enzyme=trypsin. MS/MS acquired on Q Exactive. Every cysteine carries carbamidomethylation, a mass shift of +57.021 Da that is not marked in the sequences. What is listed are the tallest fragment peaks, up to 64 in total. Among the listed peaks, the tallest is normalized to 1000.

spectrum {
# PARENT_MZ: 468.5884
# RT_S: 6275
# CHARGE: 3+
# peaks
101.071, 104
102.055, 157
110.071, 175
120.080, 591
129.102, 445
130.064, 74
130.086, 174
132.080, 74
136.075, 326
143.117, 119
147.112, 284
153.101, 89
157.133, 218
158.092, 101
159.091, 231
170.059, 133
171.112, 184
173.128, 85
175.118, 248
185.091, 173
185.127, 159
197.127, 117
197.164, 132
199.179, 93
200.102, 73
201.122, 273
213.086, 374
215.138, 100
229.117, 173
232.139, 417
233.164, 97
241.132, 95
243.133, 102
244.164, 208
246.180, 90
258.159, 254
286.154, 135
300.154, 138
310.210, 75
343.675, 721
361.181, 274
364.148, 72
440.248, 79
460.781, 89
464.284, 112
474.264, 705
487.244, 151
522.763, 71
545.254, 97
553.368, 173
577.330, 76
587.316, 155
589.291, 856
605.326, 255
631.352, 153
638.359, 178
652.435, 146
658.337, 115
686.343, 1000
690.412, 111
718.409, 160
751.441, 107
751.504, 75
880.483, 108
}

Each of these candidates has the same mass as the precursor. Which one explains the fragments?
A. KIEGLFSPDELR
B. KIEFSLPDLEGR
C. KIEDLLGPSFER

KIEFSLPDLEGR, labeled B.

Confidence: high, 99%
Assignments: 102.055 imm(E), 120.080 imm(F), 158.092 y1-NH3, 173.128 internal SL-CO, 175.118 y1, 185.091 internal PD-CO, 201.122 internal SL, 213.086 internal PD, 215.138 internal IE-CO, 229.117 internal DL, 232.139 y2, 243.133 internal IE, 300.154 internal LEG, 343.675 y6 2+, 361.181 y3, 364.148 internal EFS, 474.264 y4, 577.330 a5, 587.316 b5-H2O, 589.291 y5, 605.326 b5, 686.343 y6, 690.412 a6, 718.409 b6